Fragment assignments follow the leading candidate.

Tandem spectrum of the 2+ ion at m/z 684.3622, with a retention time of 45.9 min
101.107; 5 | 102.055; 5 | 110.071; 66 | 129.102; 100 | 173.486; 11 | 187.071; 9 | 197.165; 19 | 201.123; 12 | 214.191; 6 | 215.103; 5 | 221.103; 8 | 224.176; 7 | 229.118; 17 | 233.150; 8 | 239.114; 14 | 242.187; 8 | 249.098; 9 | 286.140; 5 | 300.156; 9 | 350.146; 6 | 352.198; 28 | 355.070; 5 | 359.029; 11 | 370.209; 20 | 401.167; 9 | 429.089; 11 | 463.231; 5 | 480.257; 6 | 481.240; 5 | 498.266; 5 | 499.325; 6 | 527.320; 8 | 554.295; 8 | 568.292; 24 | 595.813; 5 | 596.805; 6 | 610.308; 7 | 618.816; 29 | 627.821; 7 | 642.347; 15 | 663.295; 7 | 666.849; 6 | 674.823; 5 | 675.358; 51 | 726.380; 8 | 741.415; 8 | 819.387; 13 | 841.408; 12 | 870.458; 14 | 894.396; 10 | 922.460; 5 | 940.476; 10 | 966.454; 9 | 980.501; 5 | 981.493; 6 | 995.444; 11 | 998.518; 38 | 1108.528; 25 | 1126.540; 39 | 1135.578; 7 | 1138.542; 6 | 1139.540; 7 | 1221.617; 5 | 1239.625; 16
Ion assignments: 101.107 (a1+), 102.055 (immonium E), 110.071 (immonium H), 187.071 (internal GE), 201.123 (internal EV-CO), 214.191 (a2+), 215.103 (internal VD), 221.103 (internal HT-H2O), 224.176 (b2-H2O+), 229.118 (internal EV), 233.150 (y2+), 239.114 (internal HT), 242.187 (b2+), 286.140 (internal GEV), 300.156 (internal IGE), 352.198 (y3-H2O+), 370.209 (y3+), 401.167 (internal GEVD), 480.257 (y4-H2O+), 481.240 (y4-NH3+), 498.266 (y4+), 499.325 (a5+), 527.320 (b5+), 568.292 (b10++), 610.308 (b11-NH3++), 618.816 (b11++), 642.347 (b6+), 675.358 (prec-H2O++), 726.380 (y6+), 741.415 (b7+), 841.408 (y7+), 870.458 (b8+), 922.460 (y8-H2O+), 940.476 (y8+), 980.501 (b9-H2O+), 981.493 (b9-NH3+), 998.518 (b9+), 1108.528 (y10-H2O+), 1126.540 (y10+), 1135.578 (b10+), 1221.617 (y11-H2O+), 1239.625 (y11+)
Suggested sequence: KIGEVDVEQHTL 0.99
Mods: none; Formula: C59H98N16O21; Calculated monoisotopic mass: 1366.7092 Da; Share of listed intensity explained: 68%; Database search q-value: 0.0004; Source protein: G2/mitotic-specific cyclin-B1 (CCNB1, P14635); Residues: 311-322; Protein's organism: Homo sapiens; Neutral mass: 1366.710 Da; Residues whose order the peaks leave open: G3-E4

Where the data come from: Sample origin: Homo sapiens. Sample preparation did not include digestion with a protease. For these measurements the instrument was Orbitrap Fusion and fragmentation was done by HCD.